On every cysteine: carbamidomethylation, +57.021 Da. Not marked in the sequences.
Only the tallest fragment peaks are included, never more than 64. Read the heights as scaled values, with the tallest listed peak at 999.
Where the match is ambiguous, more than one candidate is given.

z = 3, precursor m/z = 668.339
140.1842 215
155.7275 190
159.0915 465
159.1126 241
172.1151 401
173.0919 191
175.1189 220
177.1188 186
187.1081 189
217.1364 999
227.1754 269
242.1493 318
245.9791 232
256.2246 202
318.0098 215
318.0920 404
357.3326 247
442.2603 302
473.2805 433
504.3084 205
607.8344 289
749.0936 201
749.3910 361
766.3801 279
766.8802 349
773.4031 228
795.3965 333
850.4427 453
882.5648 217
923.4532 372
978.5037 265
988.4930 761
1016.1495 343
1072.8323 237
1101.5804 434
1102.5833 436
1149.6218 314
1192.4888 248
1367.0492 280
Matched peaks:
y(1)+ +R	175.1189
y(4)+ +GQL	473.2805
y(6)+ +HY	773.4031
y(8)+ +SQ	988.4930
y(9)+ +L	1101.5804
y(10)++ +L	607.8344
y(13)++ +SDD	766.3801
a(2)+	217.1364
internal SDD	318.0920
y(13)++ 13C	766.8802
y(9)+ 13C	1102.5833
Best hit: MLQVSDDLLSQHYGQLR (prob. 90%)
PTMs: none
Formula: C86H139N25O28S
Theoretical neutral mass: 2001.9942 Da
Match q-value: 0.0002
Organism: Sparus aurata

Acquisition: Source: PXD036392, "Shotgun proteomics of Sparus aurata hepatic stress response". Organism of origin: Sparus aurata. Experimental condition: material: liver; trial: overcrowding; time: 54 days. Digested with trypsin. Instrument | Q Exactive.